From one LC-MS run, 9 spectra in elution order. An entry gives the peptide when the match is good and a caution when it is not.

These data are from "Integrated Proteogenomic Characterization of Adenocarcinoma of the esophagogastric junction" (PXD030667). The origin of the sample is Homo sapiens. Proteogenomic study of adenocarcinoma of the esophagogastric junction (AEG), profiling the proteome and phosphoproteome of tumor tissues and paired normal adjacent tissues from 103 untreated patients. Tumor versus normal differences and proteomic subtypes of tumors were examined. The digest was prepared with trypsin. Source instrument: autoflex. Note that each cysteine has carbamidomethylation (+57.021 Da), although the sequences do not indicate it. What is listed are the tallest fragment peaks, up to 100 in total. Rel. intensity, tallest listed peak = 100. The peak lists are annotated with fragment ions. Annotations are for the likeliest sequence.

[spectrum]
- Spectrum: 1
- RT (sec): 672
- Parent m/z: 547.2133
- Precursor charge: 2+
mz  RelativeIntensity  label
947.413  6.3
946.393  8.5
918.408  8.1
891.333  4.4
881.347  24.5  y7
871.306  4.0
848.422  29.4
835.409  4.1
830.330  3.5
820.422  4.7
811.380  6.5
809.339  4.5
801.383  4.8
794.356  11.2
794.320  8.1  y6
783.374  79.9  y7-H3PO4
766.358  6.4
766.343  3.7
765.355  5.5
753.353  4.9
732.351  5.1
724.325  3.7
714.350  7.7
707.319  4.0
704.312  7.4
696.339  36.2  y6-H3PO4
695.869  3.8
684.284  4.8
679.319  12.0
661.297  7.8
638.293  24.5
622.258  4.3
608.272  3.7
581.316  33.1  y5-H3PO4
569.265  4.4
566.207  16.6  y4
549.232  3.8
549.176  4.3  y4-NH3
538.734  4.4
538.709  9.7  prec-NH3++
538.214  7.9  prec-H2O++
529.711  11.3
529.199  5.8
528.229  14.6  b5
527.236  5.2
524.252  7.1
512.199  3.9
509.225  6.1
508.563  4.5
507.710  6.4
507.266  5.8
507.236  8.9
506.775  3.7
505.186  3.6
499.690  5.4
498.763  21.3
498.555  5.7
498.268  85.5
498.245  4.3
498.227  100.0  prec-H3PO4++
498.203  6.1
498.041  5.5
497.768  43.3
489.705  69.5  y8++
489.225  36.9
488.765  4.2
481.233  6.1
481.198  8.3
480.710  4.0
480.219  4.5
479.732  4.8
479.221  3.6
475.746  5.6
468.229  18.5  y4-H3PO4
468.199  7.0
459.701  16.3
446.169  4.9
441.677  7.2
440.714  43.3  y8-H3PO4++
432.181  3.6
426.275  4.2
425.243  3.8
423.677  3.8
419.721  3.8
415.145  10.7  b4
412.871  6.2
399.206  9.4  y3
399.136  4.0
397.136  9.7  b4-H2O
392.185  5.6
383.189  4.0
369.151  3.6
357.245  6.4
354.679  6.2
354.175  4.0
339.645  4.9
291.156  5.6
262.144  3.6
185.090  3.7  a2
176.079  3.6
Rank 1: DPSDLS[Phospho]HSR - 0.90; DPSDLSHS[Phospho]R - 0.05
The doubt is over which residue is modified.

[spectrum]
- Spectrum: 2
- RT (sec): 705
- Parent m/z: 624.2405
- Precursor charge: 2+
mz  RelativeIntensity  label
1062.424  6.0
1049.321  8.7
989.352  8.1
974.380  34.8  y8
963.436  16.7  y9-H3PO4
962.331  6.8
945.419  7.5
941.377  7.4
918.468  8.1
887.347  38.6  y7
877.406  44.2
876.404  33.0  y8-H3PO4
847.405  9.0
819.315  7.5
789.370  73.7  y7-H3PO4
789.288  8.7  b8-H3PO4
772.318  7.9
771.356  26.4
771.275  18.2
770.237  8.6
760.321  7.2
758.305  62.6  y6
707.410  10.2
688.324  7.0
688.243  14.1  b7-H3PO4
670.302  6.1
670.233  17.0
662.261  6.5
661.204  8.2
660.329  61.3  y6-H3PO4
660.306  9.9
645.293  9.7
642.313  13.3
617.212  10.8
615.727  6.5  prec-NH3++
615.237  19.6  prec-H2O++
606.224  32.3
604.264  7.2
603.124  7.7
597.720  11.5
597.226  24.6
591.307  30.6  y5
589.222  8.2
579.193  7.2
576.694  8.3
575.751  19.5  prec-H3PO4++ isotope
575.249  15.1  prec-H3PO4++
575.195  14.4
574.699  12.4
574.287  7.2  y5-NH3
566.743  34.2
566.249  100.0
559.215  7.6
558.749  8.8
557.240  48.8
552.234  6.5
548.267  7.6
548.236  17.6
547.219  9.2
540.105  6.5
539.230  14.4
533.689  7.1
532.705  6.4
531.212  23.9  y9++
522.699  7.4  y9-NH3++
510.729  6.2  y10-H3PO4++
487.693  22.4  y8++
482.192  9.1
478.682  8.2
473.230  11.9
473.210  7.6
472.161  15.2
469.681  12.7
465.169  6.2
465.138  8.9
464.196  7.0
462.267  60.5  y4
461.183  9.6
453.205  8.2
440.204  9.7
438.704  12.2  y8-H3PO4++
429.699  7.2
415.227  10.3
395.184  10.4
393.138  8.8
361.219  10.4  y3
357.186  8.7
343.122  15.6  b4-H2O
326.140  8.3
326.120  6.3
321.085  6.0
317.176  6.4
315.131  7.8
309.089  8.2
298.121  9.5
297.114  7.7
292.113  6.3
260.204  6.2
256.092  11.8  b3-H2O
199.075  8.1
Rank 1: EGSSES[Phospho]ETSVR - 0.99

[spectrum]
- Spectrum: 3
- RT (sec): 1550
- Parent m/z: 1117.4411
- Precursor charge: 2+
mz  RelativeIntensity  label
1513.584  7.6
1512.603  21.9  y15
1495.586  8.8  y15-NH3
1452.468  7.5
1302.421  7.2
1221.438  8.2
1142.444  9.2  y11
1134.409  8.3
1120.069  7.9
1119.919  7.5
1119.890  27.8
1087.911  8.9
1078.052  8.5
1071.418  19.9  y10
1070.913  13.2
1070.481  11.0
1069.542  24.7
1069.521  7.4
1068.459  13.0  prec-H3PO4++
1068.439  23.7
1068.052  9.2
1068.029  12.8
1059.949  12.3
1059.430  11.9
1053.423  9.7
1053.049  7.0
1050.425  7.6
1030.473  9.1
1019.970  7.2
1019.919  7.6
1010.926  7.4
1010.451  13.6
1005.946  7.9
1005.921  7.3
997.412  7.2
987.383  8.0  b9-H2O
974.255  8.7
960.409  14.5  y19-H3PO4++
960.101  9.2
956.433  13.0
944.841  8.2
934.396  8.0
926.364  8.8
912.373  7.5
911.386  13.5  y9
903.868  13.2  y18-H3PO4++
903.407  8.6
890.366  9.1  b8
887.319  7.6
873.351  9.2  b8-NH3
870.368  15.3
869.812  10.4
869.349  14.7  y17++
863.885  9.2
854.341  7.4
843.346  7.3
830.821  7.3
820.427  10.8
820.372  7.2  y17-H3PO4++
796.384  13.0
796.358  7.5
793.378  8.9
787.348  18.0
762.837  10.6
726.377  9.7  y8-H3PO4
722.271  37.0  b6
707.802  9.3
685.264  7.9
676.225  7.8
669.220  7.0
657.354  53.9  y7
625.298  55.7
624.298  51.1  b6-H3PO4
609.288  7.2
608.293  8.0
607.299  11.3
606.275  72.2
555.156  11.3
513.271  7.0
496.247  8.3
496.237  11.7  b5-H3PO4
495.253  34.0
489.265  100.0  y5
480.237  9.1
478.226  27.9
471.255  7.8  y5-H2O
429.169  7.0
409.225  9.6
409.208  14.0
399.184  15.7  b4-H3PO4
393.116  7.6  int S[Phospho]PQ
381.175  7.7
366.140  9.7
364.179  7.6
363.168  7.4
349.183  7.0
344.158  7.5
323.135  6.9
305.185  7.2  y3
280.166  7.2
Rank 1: ESIS[Phospho]PQPADSACSS[Phospho]PAPSTGK - 0.90

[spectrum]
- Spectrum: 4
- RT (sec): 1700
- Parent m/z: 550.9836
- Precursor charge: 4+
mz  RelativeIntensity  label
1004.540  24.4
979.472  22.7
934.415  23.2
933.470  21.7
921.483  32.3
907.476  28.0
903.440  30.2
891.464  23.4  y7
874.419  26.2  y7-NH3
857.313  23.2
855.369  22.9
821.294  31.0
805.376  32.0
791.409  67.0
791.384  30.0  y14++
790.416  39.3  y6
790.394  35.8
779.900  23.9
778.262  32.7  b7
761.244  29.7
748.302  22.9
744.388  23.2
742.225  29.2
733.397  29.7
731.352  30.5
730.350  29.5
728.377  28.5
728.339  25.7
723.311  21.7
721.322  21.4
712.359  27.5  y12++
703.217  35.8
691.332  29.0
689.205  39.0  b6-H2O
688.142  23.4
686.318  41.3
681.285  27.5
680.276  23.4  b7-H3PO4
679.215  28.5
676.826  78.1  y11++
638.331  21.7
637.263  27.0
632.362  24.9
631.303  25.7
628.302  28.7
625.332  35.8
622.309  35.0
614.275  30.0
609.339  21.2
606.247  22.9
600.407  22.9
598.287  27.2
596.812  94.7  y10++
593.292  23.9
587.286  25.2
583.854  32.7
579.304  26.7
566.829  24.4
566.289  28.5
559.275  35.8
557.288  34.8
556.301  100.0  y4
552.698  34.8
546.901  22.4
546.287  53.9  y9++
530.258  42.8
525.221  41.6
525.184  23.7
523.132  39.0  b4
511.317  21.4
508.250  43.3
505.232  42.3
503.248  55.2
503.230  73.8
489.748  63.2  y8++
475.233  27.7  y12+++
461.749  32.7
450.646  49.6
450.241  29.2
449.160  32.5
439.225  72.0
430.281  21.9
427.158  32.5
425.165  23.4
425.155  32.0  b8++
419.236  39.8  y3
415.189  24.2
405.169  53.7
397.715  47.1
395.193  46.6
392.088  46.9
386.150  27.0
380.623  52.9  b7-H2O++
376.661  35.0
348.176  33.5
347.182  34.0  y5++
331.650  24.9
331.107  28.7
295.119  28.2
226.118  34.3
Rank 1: S[Phospho]HSMPSAACTISTPHHPFR - 0.65; SHS[Phospho]MPSAACTISTPHHPFR - 0.30
The doubt is over which residue is modified.

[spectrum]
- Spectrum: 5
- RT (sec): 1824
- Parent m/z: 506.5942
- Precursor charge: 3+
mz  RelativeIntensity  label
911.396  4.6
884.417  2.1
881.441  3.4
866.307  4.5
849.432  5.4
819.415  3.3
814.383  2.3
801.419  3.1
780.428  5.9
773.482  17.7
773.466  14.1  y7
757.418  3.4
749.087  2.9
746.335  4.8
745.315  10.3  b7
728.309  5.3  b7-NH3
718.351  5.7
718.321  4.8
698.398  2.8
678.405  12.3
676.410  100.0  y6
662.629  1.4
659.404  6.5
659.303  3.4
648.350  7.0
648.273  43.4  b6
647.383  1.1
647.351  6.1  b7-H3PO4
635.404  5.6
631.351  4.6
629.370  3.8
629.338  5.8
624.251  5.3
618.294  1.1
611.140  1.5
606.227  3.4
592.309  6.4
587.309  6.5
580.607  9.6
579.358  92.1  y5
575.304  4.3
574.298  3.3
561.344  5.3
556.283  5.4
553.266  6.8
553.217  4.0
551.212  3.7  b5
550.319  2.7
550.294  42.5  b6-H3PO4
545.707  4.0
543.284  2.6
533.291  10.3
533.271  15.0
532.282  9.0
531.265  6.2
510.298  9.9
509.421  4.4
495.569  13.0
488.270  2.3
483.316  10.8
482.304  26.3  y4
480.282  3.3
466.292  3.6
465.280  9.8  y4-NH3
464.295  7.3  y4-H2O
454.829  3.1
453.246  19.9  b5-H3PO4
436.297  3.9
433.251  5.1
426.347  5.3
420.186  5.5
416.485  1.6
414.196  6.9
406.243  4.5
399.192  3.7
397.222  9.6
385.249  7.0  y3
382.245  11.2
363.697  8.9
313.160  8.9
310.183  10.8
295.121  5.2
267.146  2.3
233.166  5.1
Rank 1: KAPS[Phospho]SPPPPPPPLR - 0.50; KAPSS[Phospho]PPPPPPPLR - 0.45
The doubt is over which residue is modified.

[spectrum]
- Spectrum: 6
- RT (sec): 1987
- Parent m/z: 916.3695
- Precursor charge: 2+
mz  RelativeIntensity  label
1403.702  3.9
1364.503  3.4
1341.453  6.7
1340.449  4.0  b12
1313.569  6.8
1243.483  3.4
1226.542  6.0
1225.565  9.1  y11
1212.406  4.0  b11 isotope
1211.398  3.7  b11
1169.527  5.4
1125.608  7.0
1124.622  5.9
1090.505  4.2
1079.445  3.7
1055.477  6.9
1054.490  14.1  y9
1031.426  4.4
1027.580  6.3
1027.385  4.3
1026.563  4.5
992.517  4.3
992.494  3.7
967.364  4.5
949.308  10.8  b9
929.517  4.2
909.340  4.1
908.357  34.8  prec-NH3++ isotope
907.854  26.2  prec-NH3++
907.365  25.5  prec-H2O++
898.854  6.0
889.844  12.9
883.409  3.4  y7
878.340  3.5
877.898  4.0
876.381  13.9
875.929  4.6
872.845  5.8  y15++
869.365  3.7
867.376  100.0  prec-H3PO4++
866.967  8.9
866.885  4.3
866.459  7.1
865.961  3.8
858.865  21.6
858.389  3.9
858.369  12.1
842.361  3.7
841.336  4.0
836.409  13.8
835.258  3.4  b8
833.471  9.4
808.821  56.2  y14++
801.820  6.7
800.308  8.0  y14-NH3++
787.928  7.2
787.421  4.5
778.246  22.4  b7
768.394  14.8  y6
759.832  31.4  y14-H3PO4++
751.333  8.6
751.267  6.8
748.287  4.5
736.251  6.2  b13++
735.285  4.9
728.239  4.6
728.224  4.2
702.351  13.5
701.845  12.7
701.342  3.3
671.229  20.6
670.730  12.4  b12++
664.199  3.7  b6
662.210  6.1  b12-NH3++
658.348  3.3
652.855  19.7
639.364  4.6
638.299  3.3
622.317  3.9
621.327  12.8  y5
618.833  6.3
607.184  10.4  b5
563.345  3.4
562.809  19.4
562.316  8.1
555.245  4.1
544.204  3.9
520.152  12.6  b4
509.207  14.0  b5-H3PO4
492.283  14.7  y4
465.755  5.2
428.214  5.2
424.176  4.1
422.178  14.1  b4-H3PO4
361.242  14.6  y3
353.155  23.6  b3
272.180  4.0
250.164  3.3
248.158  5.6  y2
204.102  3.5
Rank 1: SQHS[Phospho]SGNGNDFEMITK - 0.90; SQHSS[Phospho]GNGNDFEMITK - 0.05
The doubt is over which residue is modified.

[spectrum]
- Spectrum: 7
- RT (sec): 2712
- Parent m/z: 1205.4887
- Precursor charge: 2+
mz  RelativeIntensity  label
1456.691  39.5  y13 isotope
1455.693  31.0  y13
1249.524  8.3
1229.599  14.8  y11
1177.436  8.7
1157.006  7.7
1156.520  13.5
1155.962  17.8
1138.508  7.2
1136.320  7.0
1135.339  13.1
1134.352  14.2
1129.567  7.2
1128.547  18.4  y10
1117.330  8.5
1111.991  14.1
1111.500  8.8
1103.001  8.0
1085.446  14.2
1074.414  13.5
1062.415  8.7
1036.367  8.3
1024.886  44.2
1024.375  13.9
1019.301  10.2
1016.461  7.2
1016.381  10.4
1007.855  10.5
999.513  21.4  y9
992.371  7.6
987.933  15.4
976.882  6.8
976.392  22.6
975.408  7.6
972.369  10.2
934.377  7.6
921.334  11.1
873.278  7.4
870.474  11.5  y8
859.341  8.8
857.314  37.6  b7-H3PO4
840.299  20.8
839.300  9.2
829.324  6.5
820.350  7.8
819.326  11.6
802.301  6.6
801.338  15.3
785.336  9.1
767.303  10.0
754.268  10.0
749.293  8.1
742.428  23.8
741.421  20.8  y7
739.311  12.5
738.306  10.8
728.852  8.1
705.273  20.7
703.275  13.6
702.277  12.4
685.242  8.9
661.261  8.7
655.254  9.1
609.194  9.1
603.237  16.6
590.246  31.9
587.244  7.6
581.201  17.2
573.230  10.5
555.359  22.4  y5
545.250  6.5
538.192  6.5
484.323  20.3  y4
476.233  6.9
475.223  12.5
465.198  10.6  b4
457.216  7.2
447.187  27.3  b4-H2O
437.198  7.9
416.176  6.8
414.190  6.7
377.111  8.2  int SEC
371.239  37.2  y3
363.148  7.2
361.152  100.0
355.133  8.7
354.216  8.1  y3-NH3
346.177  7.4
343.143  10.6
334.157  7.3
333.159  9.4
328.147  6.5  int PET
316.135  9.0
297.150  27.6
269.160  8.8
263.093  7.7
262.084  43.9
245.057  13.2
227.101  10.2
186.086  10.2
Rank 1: TFSECS[Phospho]YPETEEEGEALPVR - 0.85; T[Phospho]FSECSYPETEEEGEALPVR - 0.10
The doubt is over which residue is modified.

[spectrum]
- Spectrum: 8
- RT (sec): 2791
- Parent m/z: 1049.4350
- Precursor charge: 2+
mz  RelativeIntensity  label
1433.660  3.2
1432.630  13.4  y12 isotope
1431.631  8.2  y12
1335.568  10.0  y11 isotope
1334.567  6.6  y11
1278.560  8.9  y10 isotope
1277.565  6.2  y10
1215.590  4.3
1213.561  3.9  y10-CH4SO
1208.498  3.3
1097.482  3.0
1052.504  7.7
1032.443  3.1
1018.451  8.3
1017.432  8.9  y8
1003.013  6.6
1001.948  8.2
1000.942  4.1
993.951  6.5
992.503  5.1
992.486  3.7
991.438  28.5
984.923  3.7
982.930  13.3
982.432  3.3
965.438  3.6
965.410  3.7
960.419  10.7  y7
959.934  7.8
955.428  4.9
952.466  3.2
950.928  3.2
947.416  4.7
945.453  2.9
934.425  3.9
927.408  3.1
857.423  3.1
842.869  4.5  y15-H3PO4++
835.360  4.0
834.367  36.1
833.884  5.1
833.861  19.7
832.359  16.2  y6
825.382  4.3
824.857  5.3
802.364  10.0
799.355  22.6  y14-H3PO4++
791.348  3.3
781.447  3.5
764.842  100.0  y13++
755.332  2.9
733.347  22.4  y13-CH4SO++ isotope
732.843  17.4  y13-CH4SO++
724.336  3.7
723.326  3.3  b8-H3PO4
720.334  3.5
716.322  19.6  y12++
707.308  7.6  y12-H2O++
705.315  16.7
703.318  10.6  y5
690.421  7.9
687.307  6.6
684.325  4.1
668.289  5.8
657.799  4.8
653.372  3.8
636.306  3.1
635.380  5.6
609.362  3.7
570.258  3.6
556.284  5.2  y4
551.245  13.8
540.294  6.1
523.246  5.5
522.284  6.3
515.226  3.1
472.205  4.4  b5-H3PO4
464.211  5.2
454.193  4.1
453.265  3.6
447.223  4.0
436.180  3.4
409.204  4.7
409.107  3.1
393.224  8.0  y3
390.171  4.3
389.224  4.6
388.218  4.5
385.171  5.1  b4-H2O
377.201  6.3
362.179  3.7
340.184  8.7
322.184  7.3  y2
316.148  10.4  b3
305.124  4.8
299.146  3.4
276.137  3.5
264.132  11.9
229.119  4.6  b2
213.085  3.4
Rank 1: DLSSS[Phospho]PPGPYGQEM[Oxidation]YAFR - 0.95

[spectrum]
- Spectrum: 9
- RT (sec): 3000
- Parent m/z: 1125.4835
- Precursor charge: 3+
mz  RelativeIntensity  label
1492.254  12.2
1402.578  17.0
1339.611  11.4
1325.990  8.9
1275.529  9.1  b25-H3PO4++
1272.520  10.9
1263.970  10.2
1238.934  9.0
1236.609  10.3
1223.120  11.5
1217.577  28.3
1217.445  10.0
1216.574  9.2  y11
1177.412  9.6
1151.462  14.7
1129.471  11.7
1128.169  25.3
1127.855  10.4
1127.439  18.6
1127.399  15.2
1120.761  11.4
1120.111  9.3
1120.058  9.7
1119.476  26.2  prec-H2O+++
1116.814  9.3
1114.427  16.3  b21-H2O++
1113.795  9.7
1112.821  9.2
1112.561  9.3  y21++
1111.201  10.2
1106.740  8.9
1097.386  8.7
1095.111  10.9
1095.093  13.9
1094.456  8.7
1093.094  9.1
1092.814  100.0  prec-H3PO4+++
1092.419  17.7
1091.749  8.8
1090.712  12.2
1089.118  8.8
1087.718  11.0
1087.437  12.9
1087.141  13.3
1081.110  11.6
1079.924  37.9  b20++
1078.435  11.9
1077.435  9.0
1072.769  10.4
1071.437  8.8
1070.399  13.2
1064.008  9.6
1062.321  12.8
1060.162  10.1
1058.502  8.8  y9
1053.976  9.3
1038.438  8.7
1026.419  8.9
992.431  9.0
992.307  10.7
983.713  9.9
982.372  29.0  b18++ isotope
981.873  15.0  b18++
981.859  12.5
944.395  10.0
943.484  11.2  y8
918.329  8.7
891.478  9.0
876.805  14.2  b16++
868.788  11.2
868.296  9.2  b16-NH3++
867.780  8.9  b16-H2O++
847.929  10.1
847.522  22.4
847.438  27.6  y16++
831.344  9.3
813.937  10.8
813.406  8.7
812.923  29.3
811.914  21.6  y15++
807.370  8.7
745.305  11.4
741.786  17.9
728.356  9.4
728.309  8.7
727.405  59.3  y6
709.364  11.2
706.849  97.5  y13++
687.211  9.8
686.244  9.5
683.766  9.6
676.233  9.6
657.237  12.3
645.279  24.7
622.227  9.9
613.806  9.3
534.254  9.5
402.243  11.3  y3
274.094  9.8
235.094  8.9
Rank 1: VDGETAS[Phospho]DS[Phospho]ESRAESAPLPVSADDTPEVLNR - 0.25; VDGET[Phospho]AS[Phospho]DSESRAESAPLPVSADDTPEVLNR - 0.25; VDGET[Phospho]ASDS[Phospho]ESRAESAPLPVSADDTPEVLNR - 0.20
The doubt is over which residue is modified.